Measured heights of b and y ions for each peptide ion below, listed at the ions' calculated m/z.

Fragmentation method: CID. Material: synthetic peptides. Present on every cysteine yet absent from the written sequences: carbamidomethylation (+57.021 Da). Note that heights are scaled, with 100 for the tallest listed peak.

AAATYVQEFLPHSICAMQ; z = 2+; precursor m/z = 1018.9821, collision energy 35
• [349.15,1] y3
• [478.23,4] b5
• [509.18,4] y4
• [577.30,2] b6
• [602.29,1] y10^2+
• [622.27,3] y5
• [705.36,4] b7
• [708.35,2] b13^2+
• [709.30,4] y6
• [730.84,6] y12^2+
• [780.37,2] y13^2+
• [834.40,8] b8
• [844.91,2] b15^2+
• [846.36,3] y7
• [861.90,5] y14^2+
• [880.43,28] b16^2+
• [912.43,15] y15^2+
• [943.41,100] y8
• [945.95,29] b17^2+
• [981.47,22] b9
• [983.46,22] y17^2+
• [1056.50,27] y9
• [1094.55,39] b10
• [1191.60,1] b11
• [1203.56,11] y10
• [1328.66,2] b12
• [1332.61,12] y11
• [1415.70,2] b13
• [1460.67,6] y12
• [1528.78,11] b14
• [1559.73,7] y13
• [1688.81,4] b15
• [1722.80,1] y14
• [1759.85,9] b16
• [1823.85,1] y15
• [1890.89,3] b17

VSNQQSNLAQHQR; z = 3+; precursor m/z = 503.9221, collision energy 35
• [152.09,1] y2^2+
• [175.12,3] y1
• [187.11,6] b2
• [220.62,1] y3^2+
• [301.15,1] b3
• [303.18,4] y2
• [320.17,5] y5^2+
• [376.71,4] y6^2+
• [429.21,5] b4
• [433.73,4] y7^2+
• [440.24,10] y3
• [541.28,22] y9^2+
• [557.27,4] b5
• [568.30,10] y4
• [604.29,17] b11^2+
• [605.31,23] y10^2+
• [639.33,8] y5
• [662.33,100] y11^2+
• [668.32,6] b12^2+
• [705.85,78] y12^2+
• [752.42,1] y6
• [758.34,3] b7
• [866.46,1] y7
• [871.43,1] b8
• [942.46,1] b9
• [953.49,1] y8
• [1070.52,1] b10
• [1081.55,1] y9

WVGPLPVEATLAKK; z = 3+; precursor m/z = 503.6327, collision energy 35
• [147.11,1] y1
• [230.17,1] y4^2+
• [275.21,1] y2
• [286.15,9] b2
• [316.21,1] y6^2+
• [343.18,1] b3
• [346.24,1] y3
• [430.27,1] y8^2+
• [459.33,2] y4
• [478.79,2] y9^2+
• [535.33,1] y10^2+
• [553.31,1] b5
• [560.38,1] y5
• [583.86,10] y11^2+
• [612.37,85] y12^2+
• [631.41,1] y6
• [650.37,100] b6
• [661.91,7] y13^2+
• [749.43,1] b7
• [760.46,1] y7
• [859.52,1] y8
• [878.48,1] b8
• [949.51,1] b9
• [956.58,1] y9
• [1166.71,1] y11
• [1234.68,1] b12

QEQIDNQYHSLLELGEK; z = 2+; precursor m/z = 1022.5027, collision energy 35
• [333.18,30] y3
• [386.17,7] b3
• [444.76,2] y8^2+
• [446.26,80] y4
• [499.25,4] b4
• [513.28,1] y9^2+
• [575.30,57] y5
• [594.82,3] y10^2+
• [614.28,16] b5
• [622.27,1] b10^2+
• [678.81,1] b11^2+
• [688.39,46] y6
• [715.87,91] y12^2+
• [728.32,9] b6
• [735.35,4] b12^2+
• [799.88,5] b13^2+
• [801.47,30] y7
• [856.38,17] b7
• [856.42,17] b14^2+
• [884.93,26] b15^2+
• [888.50,100] y8
• [949.45,28] b16^2+
• [958.47,22] y16^2+
• [1025.56,10] y9
• [1156.50,17] b9
• [1188.63,80] y10
• [1243.53,8] b10
• [1316.68,17] y11
• [1356.62,10] b11
• [1430.73,88] y12
• [1469.70,11] b12
• [1545.75,31] y13
• [1598.74,15] b13
• [1658.84,8] y14
• [1711.83,14] b14
• [1768.85,1] b15

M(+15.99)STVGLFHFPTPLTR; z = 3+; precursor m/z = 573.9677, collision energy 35
• [175.12,1] y1
• [195.13,1] y3^2+
• [235.07,13] b2
• [243.66,3] y4^2+
• [276.17,1] y2
• [336.12,3] b3
• [342.71,6] y6^2+
• [389.25,2] y3
• [416.24,6] y7^2+
• [435.19,4] b4
• [445.22,6] b8^2+
• [484.77,11] y8^2+
• [486.30,17] y4
• [492.21,1] b5
• [518.75,28] b9^2+
• [558.30,33] y9^2+
• [587.35,5] y5
• [605.30,2] b6
• [614.85,9] y10^2+
• [617.80,2] b11^2+
• [643.36,100] y11^2+
• [666.33,1] b12^2+
• [684.40,56] y6
• [692.89,60] y12^2+
• [722.87,2] b13^2+
• [752.36,1] b7
• [773.39,1] b14^2+
• [831.47,10] y7
• [889.42,2] b8
• [968.53,1] y8
• [1036.49,1] b9
• [1115.60,1] y9
• [1234.59,1] b11
• [1331.65,1] b12

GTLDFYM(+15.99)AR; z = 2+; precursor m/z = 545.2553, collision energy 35
• [159.08,2] b2
• [175.12,7] y1
• [246.16,12] y2
• [272.16,3] b3
• [278.63,1] y4^2+
• [352.17,3] y5^2+
• [387.19,24] b4
• [393.19,26] y3
• [409.68,1] y6^2+
• [466.22,100] y7^2+
• [534.26,44] b5
• [556.25,81] y4
• [697.32,12] b6
• [703.32,57] y5
• [818.35,74] y6
• [844.35,6] b7
• [915.39,8] b8
• [931.43,15] y7

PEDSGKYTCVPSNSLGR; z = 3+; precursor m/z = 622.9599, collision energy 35
• [227.10,4] b2
• [232.14,1] y2
• [342.13,6] b3
• [345.22,2] y3
• [365.70,29] y7^2+
• [389.17,1] b7^2+
• [415.23,4] y8^2+
• [429.16,3] b4
• [432.26,3] y4
• [439.70,1] b8^2+
• [486.18,4] b5
• [495.25,2] y9^2+
• [519.71,11] b9^2+
• [545.77,5] y10^2+
• [546.30,11] y5
• [569.25,36] b10^2+
• [614.28,68] b6
• [617.77,1] b11^2+
• [633.33,8] y6
• [661.29,2] b12^2+
• [691.35,1] y12^2+
• [719.86,5] y13^2+
• [730.38,100] y7
• [761.83,2] b14^2+
• [763.38,8] y14^2+
• [777.34,2] b7
• [818.37,1] b15^2+
• [820.89,30] y15^2+
• [829.45,5] y8
• [846.88,1] b16^2+
• [878.39,1] b8
• [885.41,15] y16^2+
• [989.48,5] y9
• [1038.42,3] b9
• [1090.53,1] y10
• [1137.49,13] b10
• [1253.59,1] y11
• [1321.57,1] b12

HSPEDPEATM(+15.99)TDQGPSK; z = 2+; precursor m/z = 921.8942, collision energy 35
• [322.15,1] b3
• [331.20,1] y3
• [388.22,3] y4
• [432.18,1] b8^2+
• [440.20,1] y8^2+
• [451.19,3] b4
• [482.70,1] b9^2+
• [516.28,12] y5
• [526.24,1] y10^2+
• [566.22,48] b5
• [590.76,1] y11^2+
• [631.30,2] y6
• [639.29,3] y12^2+
• [664.26,1] b12^2+
• [696.80,2] y13^2+
• [728.29,1] b13^2+
• [732.35,4] y7
• [761.32,1] y14^2+
• [792.32,4] b7
• [805.33,1] b15^2+
• [809.85,29] y15^2+
• [848.84,1] b16^2+
• [853.36,17] y16^2+
• [863.35,3] b8
• [879.39,3] y8
• [964.40,2] b9
• [980.44,6] y9
• [1051.47,5] y10
• [1111.44,1] b10
• [1180.52,1] y11
• [1212.48,1] b11
• [1277.57,100] y12
• [1327.51,14] b12
• [1392.59,6] y13
• [1455.57,3] b13
• [1512.59,2] b14
• [1521.64,1] y14
• [1609.64,1] b15
• [1618.69,23] y15
• [1696.68,1] b16
• [1705.72,1] y16

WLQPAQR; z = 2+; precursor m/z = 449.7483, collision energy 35
• [175.12,2] y1
• [236.14,1] y4^2+
• [300.17,46] y5^2+
• [300.17,46] b2
• [303.18,2] y2
• [356.71,1] y6^2+
• [374.21,1] y3
• [428.23,46] b3
• [471.27,100] y4
• [525.28,1] b4
• [596.32,1] b5
• [599.33,100] y5
• [712.41,5] y6
• [724.38,2] b6

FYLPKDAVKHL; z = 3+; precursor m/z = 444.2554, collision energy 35
• [132.10,4] y1
• [199.13,1] y3^2+
• [248.67,1] y4^2+
• [269.16,9] y2
• [284.18,21] y5^2+
• [311.14,30] b2
• [325.19,1] b5^2+
• [397.26,8] y3
• [405.75,4] y7^2+
• [418.22,2] b7^2+
• [424.22,5] b3
• [454.27,46] y8^2+
• [467.76,1] b8^2+
• [496.32,2] y4
• [510.81,100] y9^2+
• [521.28,1] b4
• [567.36,3] y5
• [592.35,29] y10^2+
• [600.33,43] b10^2+
• [649.37,1] b5
• [682.39,4] y6
• [764.40,5] b6
• [810.48,1] y7
• [835.43,1] b7
• [907.54,1] y8
• [934.50,1] b8
• [1062.60,1] b9

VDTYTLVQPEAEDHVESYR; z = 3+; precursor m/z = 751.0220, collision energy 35
• [213.11,1] y3^2+
• [215.10,1] b2
• [316.15,4] b3
• [327.17,1] y5^2+
• [338.18,1] y2
• [395.70,1] y6^2+
• [425.21,1] y3
• [453.21,1] y7^2+
• [479.21,3] b4
• [553.25,2] y9^2+
• [554.26,2] y4
• [580.26,4] b5
• [653.33,1] y5
• [666.30,31] y11^2+
• [693.35,16] b6
• [730.33,44] y12^2+
• [779.86,100] y13^2+
• [790.38,1] y6
• [792.41,9] b7
• [799.87,1] b14^2+
• [836.40,51] y14^2+
• [849.40,1] b15^2+
• [886.93,81] y15^2+
• [905.41,1] y7
• [913.93,1] b16^2+
• [920.47,6] b8
• [957.44,1] b17^2+
• [968.46,27] y16^2+
• [1017.53,1] b9
• [1018.98,27] y17^2+
• [1034.45,1] y8
• [1076.50,7] y18^2+
• [1105.49,1] y9
• [1146.57,1] b10
• [1217.60,1] b11
• [1331.59,2] y11
• [1461.67,1] b13

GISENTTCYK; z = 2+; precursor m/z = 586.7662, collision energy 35
• [171.11,3] b2
• [258.14,5] b3
• [310.18,10] y2
• [336.65,1] y5^2+
• [387.19,5] b4
• [393.68,1] y6^2+
• [458.20,1] y7^2+
• [470.21,17] y3
• [501.23,4] b5
• [501.71,100] y8^2+
• [558.26,2] y9^2+
• [571.25,22] y4
• [602.28,4] b6
• [672.30,18] y5
• [703.33,3] b7
• [786.35,33] y6
• [863.36,6] b8
• [915.39,14] y7
• [1002.42,68] y8
• [1026.42,8] b9